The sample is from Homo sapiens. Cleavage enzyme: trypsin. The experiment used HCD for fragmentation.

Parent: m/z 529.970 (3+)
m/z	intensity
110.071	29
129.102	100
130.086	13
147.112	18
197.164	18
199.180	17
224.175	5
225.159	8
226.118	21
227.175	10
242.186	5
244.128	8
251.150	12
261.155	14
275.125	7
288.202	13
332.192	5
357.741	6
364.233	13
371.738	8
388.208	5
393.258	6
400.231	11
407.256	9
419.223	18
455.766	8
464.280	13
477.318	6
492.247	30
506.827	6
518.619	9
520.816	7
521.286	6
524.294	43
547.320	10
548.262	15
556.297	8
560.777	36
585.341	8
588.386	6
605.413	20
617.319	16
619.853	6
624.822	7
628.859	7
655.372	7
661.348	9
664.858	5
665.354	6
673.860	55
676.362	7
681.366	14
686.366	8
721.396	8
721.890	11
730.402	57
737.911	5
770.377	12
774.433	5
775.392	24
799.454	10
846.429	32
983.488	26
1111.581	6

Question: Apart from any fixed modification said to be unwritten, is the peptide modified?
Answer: No reportable modification.

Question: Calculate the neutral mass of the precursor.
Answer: Result 1586.888 Da; calc: (m/z − 1.00728) × 3.

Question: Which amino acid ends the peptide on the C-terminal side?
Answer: It is lysine (K).

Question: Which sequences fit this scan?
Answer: KLLLHHANIESANK [almost certain, 99%]

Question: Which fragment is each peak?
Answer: 110.071 immonium H, 129.102 y1-H2O+, 130.086 y1-NH3+, 147.112 y1+, 199.180 internal-LL-CO, 224.175 b2-H2O+, 225.159 b2-NH3+, 227.175 internal-LL, 242.186 b2+, 244.128 y2-NH3+, 251.150 internal-LH, 261.155 y2+, 275.125 internal-HH, 332.192 y3+, 364.233 internal-LLH, 371.738 b6++, 388.208 internal-LHH, 407.256 b7++, 419.223 y4+, 455.766 b8-NH3++, 464.280 b8++, 477.318 internal-LLLH, 492.247 y9++, 520.816 b9++, 524.294 precursor-NH3+++, 548.262 y5+, 560.777 y10++, 585.341 b10++, 588.386 b5-NH3+, 605.413 b5+, 617.319 y11++, 619.853 b11-H2O++, 628.859 b11++, 655.372 b12-H2O++, 661.348 y6+, 664.858 y12-H2O++, 665.354 y12-NH3++, 673.860 y12++, 721.396 b13++, 721.890 y13-NH3++, 730.402 y13++, 775.392 y7+, 846.429 y8+, 983.488 y9+

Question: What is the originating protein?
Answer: Putative ankyrin repeat domain-containing protein 26-like protein (ANKRD26P1, Q6NSI1), residues 167 to 180.

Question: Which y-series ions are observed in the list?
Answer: y1, y2, y3, y4, y5, y6, y7, y8, y9, y10, y11, y12 and y13.

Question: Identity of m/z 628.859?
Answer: The annotation at m/z 628.859 is b11++, which stands for the first 11 residues (KLLLHHANIES), charge 2+.

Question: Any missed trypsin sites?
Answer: 1, on the C-terminal side of K1.